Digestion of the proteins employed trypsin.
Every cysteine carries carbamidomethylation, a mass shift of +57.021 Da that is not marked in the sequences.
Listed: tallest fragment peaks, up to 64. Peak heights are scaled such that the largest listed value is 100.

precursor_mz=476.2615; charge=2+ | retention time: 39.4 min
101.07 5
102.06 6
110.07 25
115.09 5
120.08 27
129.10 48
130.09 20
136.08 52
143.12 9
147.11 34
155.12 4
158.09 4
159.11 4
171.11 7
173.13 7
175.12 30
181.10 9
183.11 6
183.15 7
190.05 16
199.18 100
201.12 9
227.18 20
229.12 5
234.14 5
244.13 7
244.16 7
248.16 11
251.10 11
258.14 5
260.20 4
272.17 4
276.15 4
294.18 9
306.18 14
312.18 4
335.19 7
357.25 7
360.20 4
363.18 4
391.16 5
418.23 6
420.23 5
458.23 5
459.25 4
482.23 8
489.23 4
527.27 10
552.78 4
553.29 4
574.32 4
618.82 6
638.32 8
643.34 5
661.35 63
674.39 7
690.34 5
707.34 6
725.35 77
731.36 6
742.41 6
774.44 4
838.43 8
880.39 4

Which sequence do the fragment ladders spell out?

The neutral mass of the precursor (m/z 476.2615, 2+) is 950.508 Da.

y ladder, read from the C-terminal end, beginning with water plus a proton (19.018):
y1 147.11: +128.09 = K
y2 234.14: +87.03 = S
y3 335.19: +101.05 = T
y4 482.23: +147.04 = M(+15.99)
y 638.32: +156.09 = a gap consistent with R, or G + V
y 725.35: +87.03 = S
y 838.43: +113.08 = L/I
Difference between MH+ and the last y ion: 113.09 = L/I

Putting the steps together: LLS<156.09>M[Oxidation]TSK. This is not a full sequence. L = Leu or Ile.

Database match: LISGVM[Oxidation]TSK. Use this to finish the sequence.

GV accounts for the 156.09 gap (calc. 156.090).
Calculated mass 950.511 Da; observed 950.508 Da.

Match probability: 0.99
Annotated peaks: y1-H2O at 129.10; y1-NH3 at 130.09; y1 at 147.11; a2 at 199.18; b2 at 227.18; y2 at 234.14; int(SGV) at 244.13; int(ISG) at 258.14; y3 at 335.19; y7++ at 363.18; y4-CH4SO at 418.23; y4 at 482.23; y6-CH4SO at 574.32; y6 at 638.32; y7-CH4SO at 661.35; y7-H2O at 707.34; y7 at 725.35; y8-CH4SO at 774.44; y8 at 838.43